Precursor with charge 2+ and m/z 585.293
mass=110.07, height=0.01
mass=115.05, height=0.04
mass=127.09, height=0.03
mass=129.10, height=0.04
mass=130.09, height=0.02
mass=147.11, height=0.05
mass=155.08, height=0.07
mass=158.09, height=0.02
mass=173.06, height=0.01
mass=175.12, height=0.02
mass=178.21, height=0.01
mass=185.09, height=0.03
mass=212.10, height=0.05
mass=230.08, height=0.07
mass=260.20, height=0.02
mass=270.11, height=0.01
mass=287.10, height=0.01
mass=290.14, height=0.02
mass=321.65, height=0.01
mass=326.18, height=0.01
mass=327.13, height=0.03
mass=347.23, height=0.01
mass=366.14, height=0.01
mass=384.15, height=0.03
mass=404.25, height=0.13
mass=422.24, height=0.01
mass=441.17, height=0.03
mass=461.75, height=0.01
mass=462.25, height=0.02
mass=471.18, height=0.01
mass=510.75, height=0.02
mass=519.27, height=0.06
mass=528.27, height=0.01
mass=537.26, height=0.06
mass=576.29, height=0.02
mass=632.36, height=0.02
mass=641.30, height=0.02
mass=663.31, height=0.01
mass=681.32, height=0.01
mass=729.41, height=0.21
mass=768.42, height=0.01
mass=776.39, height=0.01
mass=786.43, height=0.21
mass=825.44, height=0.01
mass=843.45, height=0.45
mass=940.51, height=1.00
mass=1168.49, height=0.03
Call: GGDPGGPLDGSLK (confidence 99%)
Mods: none
Theoretical neutral mass: 1168.5724 Da
Neutral mass: 1168.571 Da
Annotated peaks:
  115.05 b2
  127.09 internal PG-CO
  129.10 y1-H2O
  130.09 y1-NH3
  147.11 y1
  155.08 internal PG
  173.06 internal GD
  212.10 internal PGG
  230.08 b3
  260.20 y2
  270.11 internal GDP
  327.13 b4
  347.23 y3
  366.14 b5-H2O
  384.15 b5
  404.25 y4
  422.24 internal PGGPL
  441.17 b6
  461.75 y10-H2O++
  462.25 y10-H2O++ 13C
  519.27 y5
  528.27 y11++
  537.26 internal PGGPLD
  576.29 p-H2O++
  632.36 y6
  729.41 y7
  768.42 y8-H2O
  786.43 y8
  825.44 y9-H2O
  843.45 y9
  940.51 y10

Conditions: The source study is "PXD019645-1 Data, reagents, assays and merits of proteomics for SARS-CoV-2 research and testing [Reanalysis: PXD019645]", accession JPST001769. The data also served to build spectral libraries for DIA and PRM assays of SARS-CoV-2 proteins. Digestion enzyme: trypsin. The experiment used Orbitrap Fusion Lumos as its mass spectrometer.